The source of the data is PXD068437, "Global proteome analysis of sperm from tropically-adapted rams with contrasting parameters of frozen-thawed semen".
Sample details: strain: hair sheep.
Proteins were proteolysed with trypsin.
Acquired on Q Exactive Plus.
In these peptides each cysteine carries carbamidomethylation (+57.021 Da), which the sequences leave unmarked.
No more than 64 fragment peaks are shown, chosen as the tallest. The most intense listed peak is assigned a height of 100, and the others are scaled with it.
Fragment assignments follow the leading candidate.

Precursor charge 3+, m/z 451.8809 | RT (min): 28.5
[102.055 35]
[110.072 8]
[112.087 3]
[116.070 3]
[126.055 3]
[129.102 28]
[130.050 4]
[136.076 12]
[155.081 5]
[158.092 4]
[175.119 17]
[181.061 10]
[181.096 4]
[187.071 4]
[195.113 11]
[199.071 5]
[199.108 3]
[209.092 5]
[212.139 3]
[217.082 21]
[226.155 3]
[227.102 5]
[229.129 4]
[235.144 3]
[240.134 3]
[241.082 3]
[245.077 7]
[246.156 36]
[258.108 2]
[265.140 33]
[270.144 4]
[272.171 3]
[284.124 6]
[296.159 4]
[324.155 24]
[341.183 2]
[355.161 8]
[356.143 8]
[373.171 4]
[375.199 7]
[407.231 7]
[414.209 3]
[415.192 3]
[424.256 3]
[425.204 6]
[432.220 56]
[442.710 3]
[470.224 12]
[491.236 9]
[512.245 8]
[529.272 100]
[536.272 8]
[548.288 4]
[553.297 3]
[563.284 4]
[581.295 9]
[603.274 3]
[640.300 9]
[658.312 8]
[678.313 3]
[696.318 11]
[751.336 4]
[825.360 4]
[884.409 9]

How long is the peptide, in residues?
A total of 12 residues.

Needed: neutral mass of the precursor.
1352.621 Da, calculated as (m/z − 1.00728) × 3.

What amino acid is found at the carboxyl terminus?
The residue is arginine (R).

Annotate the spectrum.
- E immonium, 102.055
- R-NH3 immonium, 112.087
- internal-PG, 155.081
- y1-NH3+, 158.092
- y1+, 175.119
- internal-GE, 187.071
- internal-PP, 195.113
- a2+, 217.082
- internal-KP, 226.155
- b4-NH3++, 227.102
- y2-NH3+, 229.129
- b2+, 245.077
- y2+, 246.156
- internal-GEA, 258.108
- y5++, 265.140
- internal-EPG, 284.124
- internal-PPE, 324.155
- b3-H2O+, 355.161
- b3-NH3+, 356.143
- b3+, 373.171
- y3+, 375.199
- y4-H2O+, 414.209
- y4-NH3+, 415.192
- y4+, 432.220
- y8++, 442.710
- b4+, 470.224
- y9++, 491.236
- y5-NH3+, 512.245
- y5+, 529.272
- y6-H2O+, 640.300
- y6+, 658.312
- b6-H2O+, 678.313
- b6+, 696.318
- b7+, 825.360
- y8+, 884.409

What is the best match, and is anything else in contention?
* DEKPPEEPGEAR: 99%